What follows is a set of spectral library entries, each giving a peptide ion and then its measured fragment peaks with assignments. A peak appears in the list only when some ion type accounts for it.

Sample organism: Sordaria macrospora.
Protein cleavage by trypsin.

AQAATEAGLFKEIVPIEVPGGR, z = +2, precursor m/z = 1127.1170
```text
• m=175.119 i=8 = y1+
• m=200.103 i=10 = b2+
• m=271.141 i=8 = b3+
• m=342.180 i=3 = b4+
• m=369.189 i=5 = y4-NH3+
• m=386.214 i=51 = y4+
• m=485.283 i=28 = y5+
• m=554.265 i=3 = b6-H2O+
• m=614.329 i=5 = y6+
• m=700.324 i=4 = b8+
• m=796.397 i=3 = b9-NH3+
• m=813.406 i=7 = b9+
• m=824.462 i=100 = y8+
• m=923.532 i=29 = y9+
• m=1036.614 i=15 = y10+
• m=1165.657 i=20 = y11+
• m=1217.628 i=5 = b12+
• m=1293.753 i=37 = y12+
• m=1330.694 i=19 = b13+
• m=1429.764 i=16 = b14+
• m=1430.758 i=25 = b14+ M+1
• m=1440.814 i=37 = y13+
• m=1610.908 i=10 = y15+
• m=1681.954 i=4 = y16+
• m=1868.005 i=7 = b18+
• m=1912.052 i=4 = y18+
```
Confidence: 99%

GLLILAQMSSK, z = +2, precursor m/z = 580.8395
```text
• m=84.081 i=1 = Imm-K-NH3
• m=86.097 i=75 = Imm-L/I
• m=101.071 i=4 = Imm-Q
• m=129.102 i=4 = y1-H2O+
• m=130.086 i=2 = y1-NH3+
• m=143.118 i=23 = a2+
• m=147.113 i=4 = y1+
• m=171.113 i=29 = b2+
• m=199.180 i=24 = LL-CO internal
• m=200.103 i=5 = AQ internal
• m=227.175 i=13 = LL internal
• m=234.144 i=7 = y2+
• m=284.196 i=69 = b3+
• m=313.185 i=8 = LAQ internal
• m=321.176 i=14 = y3+
• m=331.144 i=1 = AQM internal
• m=369.284 i=9 = a4+
• m=397.280 i=14 = b4+
• m=426.271 i=3 = ILAQ internal
• m=434.205 i=1 = y4-H2O+
• m=444.225 i=3 = LAQM internal
• m=452.217 i=16 = y4+
• m=562.262 i=3 = y5-H2O+
• m=563.250 i=8 = y5-NH3+
• m=651.311 i=56 = y6+
• m=746.379 i=3 = y7-H2O+
• m=764.396 i=100 = y7+
• m=859.462 i=2 = y8-H2O+
• m=877.479 i=45 = y8+
• m=990.556 i=10 = y9+
```
Confidence: 99%

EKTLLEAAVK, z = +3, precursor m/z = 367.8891
```text
• m=84.045 i=15 = Imm-E-H2O
• m=84.081 i=19 = Imm-K-NH3
• m=86.097 i=100 = Imm-L/I
• m=102.055 i=21 = a1+
• m=129.102 i=33 = y1-H2O+
• m=130.086 i=13 = y1-NH3+
• m=143.082 i=5 = AA internal
• m=147.113 i=35 = y1+
• m=187.143 i=5 = TL-CO internal
• m=201.087 i=5 = EA internal
• m=215.139 i=12 = TL internal
• m=240.134 i=17 = b2-H2O+
• m=246.181 i=20 = y2+
• m=258.145 i=7 = b2+
• m=272.123 i=11 = EAA internal
• m=317.218 i=17 = y3+
• m=341.182 i=6 = b3-H2O+
• m=388.255 i=28 = y4+
• m=454.266 i=32 = b4-H2O+
• m=472.277 i=6 = b4+
• m=499.288 i=16 = y5-H2O+
• m=517.298 i=24 = y5+
• m=567.348 i=6 = b5-H2O+
```
Confidence: 99%

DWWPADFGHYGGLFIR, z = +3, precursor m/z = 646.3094
```text
• m=136.076 i=3 = Imm-Y
• m=141.102 i=6 = PA-CO internal
• m=159.092 i=100 = Imm-W
• m=169.097 i=7 = PA internal
• m=175.119 i=13 = y1+
• m=274.118 i=64 = a2+
• m=284.101 i=9 = b2-H2O+
• m=302.113 i=48 = b2+
• m=342.157 i=3 = FGH internal
• m=435.269 i=3 = y3+
• m=605.383 i=3 = y5+
• m=625.274 i=13 = PADFGH internal
• m=662.398 i=43 = y6+
• m=676.840 i=4 = y12++
• m=725.366 i=33 = y13++
• m=825.461 i=64 = y7+
• m=962.517 i=32 = y8+
• m=1019.543 i=35 = y9+
• m=1166.607 i=36 = y10+
• m=1281.629 i=24 = y11+
• m=1352.676 i=3 = y12+
• m=1618.767 i=20 = y14-NH3+
```
Confidence: 95%